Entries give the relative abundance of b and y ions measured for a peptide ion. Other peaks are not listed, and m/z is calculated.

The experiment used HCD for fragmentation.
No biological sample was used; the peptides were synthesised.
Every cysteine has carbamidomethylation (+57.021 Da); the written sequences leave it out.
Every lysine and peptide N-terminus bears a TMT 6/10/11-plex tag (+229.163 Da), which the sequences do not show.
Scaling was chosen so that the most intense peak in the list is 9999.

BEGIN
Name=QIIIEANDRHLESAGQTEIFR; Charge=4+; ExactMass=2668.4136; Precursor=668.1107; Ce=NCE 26
435.271 / 1666 <y3+>
471.313 / 3332 <b2+>
473.935 / 1666 <b10+++>
554.644 / 8334 <b12+++>
564.314 / 5000 <y4+>
583.655 / 6664 <b13+++>
584.397 / 5000 <b3+>
607.334 / 3332 <b14+++>
626.341 / 5000 <b15+++>
665.362 / 9999 <y5+>
669.027 / 8334 <b16+++>
697.481 / 1666 <b4+>
702.710 / 1666 <b17+++>
710.399 / 8334 <b10++>
766.941 / 1666 <b11++>
793.420 / 3332 <y6+>
831.462 / 5000 <b12++>
850.442 / 8334 <y7+>
874.978 / 1666 <b13++>
886.937 / 3332 <y15++>
910.497 / 5000 <b14++>
921.479 / 3332 <y8+>
922.456 / 5000 <y16++>
939.008 / 5000 <b15++>
986.977 / 6664 <y17++>
1003.037 / 1666 <b16++>
1008.511 / 5000 <y9+>
1043.519 / 3332 <y18++>
1137.553 / 1666 <y10+>
END

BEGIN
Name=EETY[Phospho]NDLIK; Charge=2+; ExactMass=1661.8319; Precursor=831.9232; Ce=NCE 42
359.213 / 5400 <b1+>
376.276 / 9999 <y1+>
488.255 / 3999 <b2+>
489.360 / 2900 <y2+>
589.303 / 1899 <b3+>
602.444 / 3601 <y3+>
717.471 / 600 <y4+>
832.333 / 200 <b4+>
946.376 / 700 <b5+>
1061.403 / 3300 <b6+>
1074.543 / 100 <y6+>
1174.487 / 700 <b7+>
1287.571 / 300 <b8+>
END

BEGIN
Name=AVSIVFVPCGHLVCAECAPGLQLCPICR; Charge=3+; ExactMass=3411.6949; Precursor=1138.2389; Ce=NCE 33
175.119 / 645 <y1+>
301.207 / 1290 <b1+>
335.150 / 806 <y2+>
400.276 / 1612 <b2+>
487.308 / 1129 <b3+>
545.286 / 2903 <y4+>
600.392 / 2580 <b4+>
607.313 / 323 <y10++>
698.884 / 9677 <b11++>
705.317 / 1612 <y5+>
755.426 / 6611 <b12++>
804.960 / 5644 <b13++>
818.401 / 806 <y6+>
846.529 / 5805 <b6+>
884.976 / 1774 <b14++>
920.494 / 1290 <b15++>
945.597 / 9999 <b7+>
985.016 / 1936 <b16++>
1059.544 / 161 <y8+>
1065.031 / 2097 <b17++>
1100.549 / 2097 <b18++>
1116.565 / 484 <y9+>
1202.681 / 323 <b9+>
1213.618 / 5644 <y10+>
1234.129 / 323 <b21++>
1234.560 / 1612 <y21++>
1259.702 / 645 <b10+>
1284.094 / 161 <y22++>
1284.655 / 1451 <y11+>
1444.686 / 968 <y12+>
1573.728 / 484 <y13+>
1644.766 / 484 <y14+>
1804.796 / 806 <y15+>
1903.865 / 484 <y16+>
END

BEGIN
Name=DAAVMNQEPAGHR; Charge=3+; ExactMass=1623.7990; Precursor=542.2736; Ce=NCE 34
175.119 / 1200 <y1+>
269.148 / 2600 <y5++>
312.178 / 200 <y2+>
345.197 / 200 <b1+>
369.199 / 800 <y3+>
416.234 / 800 <b2+>
440.236 / 1000 <y4+>
454.720 / 100 <y8++>
487.271 / 4499 <b3+>
537.289 / 9999 <y5+>
586.340 / 7699 <b4+>
666.332 / 1100 <y6+>
717.380 / 2199 <b5+>
794.390 / 500 <y7+>
831.423 / 700 <b6+>
908.433 / 400 <y8+>
959.482 / 200 <b7+>
1088.524 / 200 <b8+>
END

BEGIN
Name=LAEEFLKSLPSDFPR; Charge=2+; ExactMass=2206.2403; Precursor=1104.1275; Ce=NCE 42
175.119 / 3999 <y1+>
272.172 / 2199 <y2+>
343.254 / 3798 <b1+>
414.291 / 2099 <b2+>
419.240 / 9999 <y3+>
534.267 / 300 <y4+>
543.334 / 2300 <b3+>
638.367 / 200 <y9++>
645.397 / 800 <b7++>
672.377 / 3100 <b4+>
688.913 / 1000 <b8++>
718.352 / 1700 <y6+>
745.455 / 600 <b9++>
768.443 / 200 <y11++>
819.445 / 2199 <b5+>
831.436 / 500 <y7+>
895.011 / 800 <b12++>
918.468 / 800 <y8+>
932.529 / 1100 <b6+>
1275.726 / 200 <y9+>
1289.787 / 300 <b7+>
END

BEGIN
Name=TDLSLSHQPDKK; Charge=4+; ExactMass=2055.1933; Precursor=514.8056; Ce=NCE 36
315.876 / 100 <y4+++>
367.270 / 1500 <y2++>
376.276 / 1100 <y1+>
404.248 / 200 <y6+++>
424.784 / 600 <y3++>
473.310 / 9999 <y4++>
492.272 / 900 <b7++>
537.340 / 1200 <y5++>
556.301 / 1000 <b8++>
605.869 / 700 <y6++>
646.361 / 400 <b4+>
649.385 / 300 <y7++>
759.445 / 500 <b5+>
846.477 / 1200 <b6+>
945.613 / 200 <y4+>
983.536 / 800 <b7+>
END

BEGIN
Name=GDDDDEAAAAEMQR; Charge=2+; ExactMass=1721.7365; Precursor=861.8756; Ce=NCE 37
175.119 / 9999 <y1+>
287.192 / 300 <b1+>
303.178 / 300 <y2+>
402.219 / 1100 <b2+>
434.218 / 1200 <y3+>
517.246 / 1400 <b3+>
632.273 / 1300 <b4+>
634.298 / 300 <y5+>
705.335 / 400 <y6+>
747.299 / 2400 <b5+>
776.372 / 300 <y7+>
847.409 / 1200 <y8+>
876.342 / 1400 <b6+>
947.379 / 1300 <b7+>
976.452 / 1899 <y9+>
1018.416 / 1500 <b8+>
1089.453 / 1200 <b9+>
1091.479 / 1500 <y10+>
1160.490 / 600 <b10+>
1206.505 / 1200 <y11+>
1289.533 / 700 <b11+>
1321.532 / 800 <y12+>
1420.574 / 200 <b12+>
END

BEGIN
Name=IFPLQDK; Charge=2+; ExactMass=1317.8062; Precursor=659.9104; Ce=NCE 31
343.254 / 9999 <b1+>
376.276 / 7797 <y1+>
415.253 / 800 <y5++>
488.787 / 2500 <y6++>
490.323 / 9599 <b2+>
491.303 / 1700 <y2+>
587.375 / 300 <b3+>
619.361 / 1500 <y3+>
700.460 / 800 <b4+>
732.445 / 800 <y4+>
828.518 / 900 <b5+>
829.498 / 9701 <y5+>
943.545 / 3401 <b6+>
976.567 / 6201 <y6+>
END

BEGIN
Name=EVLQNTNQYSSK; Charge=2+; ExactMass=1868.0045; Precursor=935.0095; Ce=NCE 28
359.213 / 9198 <b1+>
376.276 / 4399 <y1+>
458.281 / 9999 <b2+>
463.308 / 2700 <y2+>
550.340 / 5400 <y3+>
571.365 / 6601 <b3+>
699.424 / 5297 <b4+>
713.403 / 2800 <y4+>
813.467 / 1899 <b5+>
841.462 / 2099 <y5+>
914.514 / 2800 <b6+>
955.505 / 2300 <y6+>
1056.552 / 1500 <y7+>
1170.595 / 2199 <y8+>
1298.654 / 1100 <y9+>
END

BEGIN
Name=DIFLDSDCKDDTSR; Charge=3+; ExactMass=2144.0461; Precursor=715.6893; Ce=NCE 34
175.119 / 2700 <y1+>
262.151 / 600 <y2+>
345.197 / 4499 <b1+>
363.199 / 8398 <y3+>
458.281 / 2500 <b2+>
475.759 / 300 <y6++>
478.226 / 3999 <y4+>
555.774 / 8500 <y7++>
593.253 / 400 <y5+>
605.350 / 2600 <b3+>
613.288 / 300 <y8++>
656.804 / 9999 <y9++>
714.317 / 600 <y10++>
718.434 / 1200 <b4+>
770.859 / 500 <y11++>
776.908 / 500 <b9++>
833.461 / 4399 <b5+>
834.421 / 3401 <b10++>
844.393 / 1000 <y12++>
891.935 / 3999 <b11++>
900.935 / 1400 <y13++>
920.493 / 200 <b6+>
942.458 / 400 <b12++>
985.974 / 900 <b13++>
1035.520 / 1500 <b7+>
END